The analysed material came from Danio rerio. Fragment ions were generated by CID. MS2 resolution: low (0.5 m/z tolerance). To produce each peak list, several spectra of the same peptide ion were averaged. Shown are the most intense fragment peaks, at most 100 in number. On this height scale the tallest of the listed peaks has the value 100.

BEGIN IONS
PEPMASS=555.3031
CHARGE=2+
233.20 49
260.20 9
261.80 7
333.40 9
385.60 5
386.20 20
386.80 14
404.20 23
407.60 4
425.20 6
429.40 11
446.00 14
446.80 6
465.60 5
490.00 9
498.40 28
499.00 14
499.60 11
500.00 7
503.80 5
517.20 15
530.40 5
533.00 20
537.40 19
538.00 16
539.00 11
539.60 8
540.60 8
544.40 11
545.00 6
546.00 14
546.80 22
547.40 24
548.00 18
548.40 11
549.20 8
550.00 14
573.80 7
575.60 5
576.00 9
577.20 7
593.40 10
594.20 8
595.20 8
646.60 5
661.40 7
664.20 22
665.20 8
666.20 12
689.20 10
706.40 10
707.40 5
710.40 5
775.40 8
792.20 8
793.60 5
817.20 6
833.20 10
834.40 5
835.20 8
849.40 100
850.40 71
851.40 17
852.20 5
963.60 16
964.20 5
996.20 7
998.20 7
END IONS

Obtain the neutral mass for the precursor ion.
Neutral mass: 1108.592 Da; formula: (m/z − 1.00728) × 2.

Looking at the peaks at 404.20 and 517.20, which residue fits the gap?
Spacing 113.00 -> leucine or isoleucine (L/I), residue mass 113.08.

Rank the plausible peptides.
LFGQFLEQK (confidence 99%)

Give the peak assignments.
849.40 [y7], 233.20 [a2], 404.20 [y3], 664.20 [y5], 386.20 [y3-H2O], 963.60 [b8], 517.20 [y4], 446.00 [b4], 593.40 [b5], 706.40 [b6], 835.20 [b7], 792.20 [y6], 775.40 [y6-NH3], 665.20 [y5+i], 425.20 [y7^2], 707.40 [b6+i]

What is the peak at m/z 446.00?
The peak at m/z 446.00 comes from b4, that is, the first 4 residues (LFGQ), charge 1+.

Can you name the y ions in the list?
y3, y4, y5, y6 and y7.

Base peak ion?
Ion: y7. m/z: 849.40. Corresponds to the last 7 residues (GQFLEQK), charge 1+.

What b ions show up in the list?
b4, b5, b6, b7 and b8.